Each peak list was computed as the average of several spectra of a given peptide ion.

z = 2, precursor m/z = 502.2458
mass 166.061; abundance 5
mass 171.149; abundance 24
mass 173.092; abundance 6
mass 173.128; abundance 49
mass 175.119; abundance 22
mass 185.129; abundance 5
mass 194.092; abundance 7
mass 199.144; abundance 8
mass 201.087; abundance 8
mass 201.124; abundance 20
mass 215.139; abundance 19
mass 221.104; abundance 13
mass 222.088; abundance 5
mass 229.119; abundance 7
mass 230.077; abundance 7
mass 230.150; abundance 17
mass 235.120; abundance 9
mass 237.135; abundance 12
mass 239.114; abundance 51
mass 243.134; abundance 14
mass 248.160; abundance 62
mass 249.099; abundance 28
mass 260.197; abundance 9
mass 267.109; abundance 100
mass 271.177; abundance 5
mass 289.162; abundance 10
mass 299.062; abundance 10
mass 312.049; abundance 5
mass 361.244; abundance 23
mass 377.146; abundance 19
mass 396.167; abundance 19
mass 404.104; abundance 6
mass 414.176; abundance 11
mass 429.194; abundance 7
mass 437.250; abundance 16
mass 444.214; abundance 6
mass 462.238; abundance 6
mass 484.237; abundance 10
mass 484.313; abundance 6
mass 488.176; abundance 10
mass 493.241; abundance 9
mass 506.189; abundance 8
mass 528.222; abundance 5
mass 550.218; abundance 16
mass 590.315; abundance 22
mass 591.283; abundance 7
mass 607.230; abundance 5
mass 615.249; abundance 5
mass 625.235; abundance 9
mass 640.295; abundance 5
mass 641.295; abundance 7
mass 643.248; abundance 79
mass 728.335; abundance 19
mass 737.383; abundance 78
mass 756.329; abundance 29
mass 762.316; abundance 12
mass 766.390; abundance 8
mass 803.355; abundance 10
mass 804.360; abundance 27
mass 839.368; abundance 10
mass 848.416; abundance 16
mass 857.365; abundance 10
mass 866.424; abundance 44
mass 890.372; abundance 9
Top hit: HEFGGDITK, confident, 99%
Formula: C44H66N12O15; Bonds covered: 7 of 8
Ion assignments: y2 = 248.160 | y3 = 361.244 | y6 = 590.315 | y7 = 737.383 | y8 = 866.424 | b2 = 267.109 | b3 = 414.176 | b5 = 528.222 | b6 = 643.248 | b7 = 756.329 | b8 2+ = 429.194 | y2-H2O = 230.150 | y8-H2O = 848.416 | b2-H2O = 249.099 | b3-H2O = 396.167 | b6-H2O = 625.235 | b8-H2O = 839.368 | a2 = 239.114 | a6 = 615.249 | a7 = 728.335 | parent-H2O 2+ = 493.241 | int DI-CO = 201.124 | int IT = 215.139 | int DI = 229.119 | int GGD = 230.077 | int FGGD = 377.146

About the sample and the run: Derived from Escherichia coli. Precursor fragmentation: HCD.